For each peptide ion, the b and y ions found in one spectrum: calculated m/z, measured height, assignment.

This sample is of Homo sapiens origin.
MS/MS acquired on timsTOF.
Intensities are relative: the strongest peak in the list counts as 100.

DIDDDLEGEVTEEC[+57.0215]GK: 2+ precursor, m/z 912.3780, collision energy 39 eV
229.118 89 b2
364.165 94 y3
459.172 87 b4
493.208 45 y4
574.199 65 b5
687.283 60 b6
723.298 93 y6
816.326 87 b7
822.366 47 y7
873.347 64 b8
951.409 55 y8
1002.390 100 b9
1008.430 65 y9
1101.458 30 b10
1137.473 76 y10
1250.557 45 y11

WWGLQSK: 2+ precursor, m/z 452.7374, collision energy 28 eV
234.145 19 y2
362.203 19 y3
373.166 10 b2
430.187 13 b3
475.287 13 y4
532.309 87 y5
543.271 7 b4
718.388 100 y6
758.362 14 b6

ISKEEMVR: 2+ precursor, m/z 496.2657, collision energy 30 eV
405.228 43 y3
458.261 13 b4
534.270 32 y4
663.313 19 y5
791.408 100 y6
878.440 78 y7